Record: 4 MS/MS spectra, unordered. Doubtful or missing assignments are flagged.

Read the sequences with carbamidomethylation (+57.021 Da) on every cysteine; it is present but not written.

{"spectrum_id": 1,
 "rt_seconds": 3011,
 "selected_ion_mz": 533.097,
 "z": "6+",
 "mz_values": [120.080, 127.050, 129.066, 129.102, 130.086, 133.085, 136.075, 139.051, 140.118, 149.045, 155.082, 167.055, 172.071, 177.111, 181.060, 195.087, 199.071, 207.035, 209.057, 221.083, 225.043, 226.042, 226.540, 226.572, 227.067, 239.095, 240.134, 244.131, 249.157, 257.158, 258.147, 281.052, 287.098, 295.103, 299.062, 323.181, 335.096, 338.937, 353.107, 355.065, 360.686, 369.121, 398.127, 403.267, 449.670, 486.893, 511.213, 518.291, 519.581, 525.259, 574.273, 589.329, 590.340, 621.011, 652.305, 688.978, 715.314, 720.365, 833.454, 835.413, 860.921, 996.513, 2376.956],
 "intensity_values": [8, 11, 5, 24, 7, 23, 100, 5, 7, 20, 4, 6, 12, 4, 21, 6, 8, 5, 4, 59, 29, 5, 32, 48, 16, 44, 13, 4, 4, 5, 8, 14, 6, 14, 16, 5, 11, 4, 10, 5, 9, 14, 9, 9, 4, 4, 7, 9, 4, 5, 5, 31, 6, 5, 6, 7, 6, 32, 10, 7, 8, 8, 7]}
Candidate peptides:
1) EDGNILGHKLEYNYNSHNVYIMADKQK 60%
2) another sequence or form 40%
Marked peaks: y1-18 129.102, y1-17 130.086, Imm-Y 136.075, b2-18 227.067, y2-18 257.158, y2-17 258.147, int(DGN) 287.098, int(GHK) 323.181, y6^2 360.686, b4-18 398.127, y3 403.267, b5-18 511.213, y4 518.291, y5 589.329, y6 720.365, y7 833.454, y8 996.513

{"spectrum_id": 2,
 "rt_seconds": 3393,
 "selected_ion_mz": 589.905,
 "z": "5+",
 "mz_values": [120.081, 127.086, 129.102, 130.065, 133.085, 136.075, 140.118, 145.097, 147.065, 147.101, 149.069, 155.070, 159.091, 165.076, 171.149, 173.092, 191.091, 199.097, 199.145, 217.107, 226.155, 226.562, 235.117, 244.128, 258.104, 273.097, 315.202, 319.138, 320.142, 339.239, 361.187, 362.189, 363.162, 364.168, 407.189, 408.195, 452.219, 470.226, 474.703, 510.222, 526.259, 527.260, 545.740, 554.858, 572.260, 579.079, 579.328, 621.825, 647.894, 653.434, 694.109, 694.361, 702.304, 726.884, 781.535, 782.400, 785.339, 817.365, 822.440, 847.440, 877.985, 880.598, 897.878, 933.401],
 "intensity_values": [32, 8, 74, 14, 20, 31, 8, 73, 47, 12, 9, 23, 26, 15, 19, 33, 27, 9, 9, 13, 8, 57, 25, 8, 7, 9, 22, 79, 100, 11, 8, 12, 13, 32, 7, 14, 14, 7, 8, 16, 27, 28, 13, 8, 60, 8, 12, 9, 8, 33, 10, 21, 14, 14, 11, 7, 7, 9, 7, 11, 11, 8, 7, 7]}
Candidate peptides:
1) TAAYGHFGRDDPDFTWEVVKPLKPKA 90%
Marked peaks: Imm-F 120.081, Imm-Y 136.075, a2 145.097, Imm-W 159.091, b2 173.092, b3 244.128, y3 315.202, int(KPL) 339.239, b4 407.189, y10^2 554.858, y11^2 647.894, y6 653.434, b13^2 702.304, y7 781.535, y20^3 782.400, b15-18^2 817.365, y15^2 877.985, y8 880.598

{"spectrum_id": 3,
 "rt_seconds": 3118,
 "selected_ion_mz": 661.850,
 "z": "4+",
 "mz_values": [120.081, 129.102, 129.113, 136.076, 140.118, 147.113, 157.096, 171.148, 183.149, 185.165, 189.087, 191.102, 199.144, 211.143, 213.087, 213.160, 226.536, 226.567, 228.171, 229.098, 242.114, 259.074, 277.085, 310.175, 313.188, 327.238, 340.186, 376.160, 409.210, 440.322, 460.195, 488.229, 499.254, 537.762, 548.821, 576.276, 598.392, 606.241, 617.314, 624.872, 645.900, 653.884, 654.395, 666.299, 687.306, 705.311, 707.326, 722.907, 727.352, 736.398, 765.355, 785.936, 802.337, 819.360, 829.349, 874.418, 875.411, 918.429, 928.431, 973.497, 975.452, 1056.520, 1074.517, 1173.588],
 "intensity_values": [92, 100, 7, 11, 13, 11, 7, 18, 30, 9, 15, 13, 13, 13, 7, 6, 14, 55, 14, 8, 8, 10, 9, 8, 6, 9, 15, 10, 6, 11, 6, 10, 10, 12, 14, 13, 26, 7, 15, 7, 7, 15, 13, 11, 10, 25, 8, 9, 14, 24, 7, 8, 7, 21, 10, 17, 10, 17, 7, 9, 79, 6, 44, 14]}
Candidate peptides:
1) KVVISAPSKDAPMFVVGVNEHEYK 99%
Marked peaks: Imm-F 120.081, y1-18 129.102, Imm-Y 136.076, y1 147.113, int(VG) 157.096, int(VV-28) 171.148, int(VI-28) 185.165, int(VV) 199.144, b2-17 211.143, int(VI) 213.160, b2 228.171, int(PM) 229.098, y2 310.175, int(PSK) 313.188, b3 327.238, b4 440.322, y8^2 488.229, int(PSKDA) 499.254, y9^2 537.762, b11^2 548.821, y4 576.276, b6 598.392, y5-18 687.306, b14^2 736.398, b15^2 785.936, y6-17 802.337, y6 819.360, y7 918.429, y8 975.452, y9 1074.517, y10 1173.588

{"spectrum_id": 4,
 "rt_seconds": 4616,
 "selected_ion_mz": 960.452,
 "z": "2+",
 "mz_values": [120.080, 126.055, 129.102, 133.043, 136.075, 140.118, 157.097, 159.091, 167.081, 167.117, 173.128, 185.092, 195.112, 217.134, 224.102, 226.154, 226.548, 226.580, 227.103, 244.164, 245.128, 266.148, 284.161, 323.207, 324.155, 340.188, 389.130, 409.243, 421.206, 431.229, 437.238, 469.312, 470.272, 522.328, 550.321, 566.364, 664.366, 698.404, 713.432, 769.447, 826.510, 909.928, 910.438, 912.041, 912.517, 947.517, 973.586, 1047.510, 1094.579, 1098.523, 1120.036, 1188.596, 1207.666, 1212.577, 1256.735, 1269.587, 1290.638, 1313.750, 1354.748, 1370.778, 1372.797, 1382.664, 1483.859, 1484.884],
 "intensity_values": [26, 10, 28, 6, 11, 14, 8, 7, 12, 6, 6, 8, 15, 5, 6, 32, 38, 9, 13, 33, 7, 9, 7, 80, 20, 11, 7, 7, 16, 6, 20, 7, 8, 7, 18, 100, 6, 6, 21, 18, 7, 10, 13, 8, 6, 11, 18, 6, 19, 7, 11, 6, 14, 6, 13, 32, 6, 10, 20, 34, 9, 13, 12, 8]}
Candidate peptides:
1) MASTFIGNSTSIQEMFR 90%
Marked peaks: Imm-F 120.080, y7 910.438, y9 1098.523, y10 1212.577, y11 1269.587, y12 1382.664

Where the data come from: The sample was taken from Arabidopsis thaliana. Enzymatic digestion was performed using trypsin. The fragmentation method was HCD, and the measurements were made on Orbitrap Exploris 480.